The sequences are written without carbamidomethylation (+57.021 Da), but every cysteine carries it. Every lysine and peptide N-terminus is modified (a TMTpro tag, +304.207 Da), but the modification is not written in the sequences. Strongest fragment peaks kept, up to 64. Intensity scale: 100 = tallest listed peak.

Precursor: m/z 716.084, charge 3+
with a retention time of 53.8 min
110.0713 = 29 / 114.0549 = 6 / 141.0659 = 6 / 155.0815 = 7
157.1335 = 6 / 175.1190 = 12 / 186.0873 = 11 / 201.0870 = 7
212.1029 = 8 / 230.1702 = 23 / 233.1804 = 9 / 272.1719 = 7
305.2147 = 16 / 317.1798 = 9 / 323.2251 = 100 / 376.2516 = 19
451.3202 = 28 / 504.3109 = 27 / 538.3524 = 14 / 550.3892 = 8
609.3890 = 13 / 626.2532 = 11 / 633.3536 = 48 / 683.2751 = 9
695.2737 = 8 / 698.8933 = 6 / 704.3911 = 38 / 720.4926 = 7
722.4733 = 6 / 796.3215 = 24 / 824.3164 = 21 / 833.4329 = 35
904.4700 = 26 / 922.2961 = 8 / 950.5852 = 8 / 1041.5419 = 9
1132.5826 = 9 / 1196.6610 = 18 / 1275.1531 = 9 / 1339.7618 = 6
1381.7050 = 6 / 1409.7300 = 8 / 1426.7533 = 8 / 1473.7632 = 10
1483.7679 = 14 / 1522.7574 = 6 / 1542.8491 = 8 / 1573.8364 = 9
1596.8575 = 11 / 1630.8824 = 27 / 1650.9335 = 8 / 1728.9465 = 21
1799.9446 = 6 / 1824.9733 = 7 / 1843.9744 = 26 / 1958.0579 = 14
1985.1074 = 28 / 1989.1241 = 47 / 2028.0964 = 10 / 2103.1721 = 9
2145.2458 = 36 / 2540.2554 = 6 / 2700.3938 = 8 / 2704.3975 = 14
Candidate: KCPSDTEGLVK (confidence 90%)
Modified residues: only the fixed ones
Formula: C75[13C]21H163N17[15N]6O28S
Monoisotopic mass: 2145.2285 Da
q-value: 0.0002
Source protein: Myelin protein zero-like protein 1 (Mpzl1, Q6AYT8)
Protein's organism: Rattus norvegicus
Observed mass: 2145.230 Da
Order not shown by the fragments: C2-D5, T6-E7
What each peak is: intact tag at 305.2147, y1 at 451.3202, y2 at 550.3892, y4 at 720.4926, y6 at 950.5852, b5 at 1196.6610, y10 at 1409.7300, b7 at 1426.7533, b8 at 1483.7679, b9 at 1596.8575

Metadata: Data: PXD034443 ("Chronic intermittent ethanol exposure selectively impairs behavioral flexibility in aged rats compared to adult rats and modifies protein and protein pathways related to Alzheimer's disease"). The sample was obtained from Rattus norvegicus. Recorded for this sample: material: hippocampus; time: young adult (8 weeks old at start); tmt mix: ethanol gavage and water gavage rats; fraction: 7. Digestion enzyme: trypsin. Which instrument? Q Exactive HF.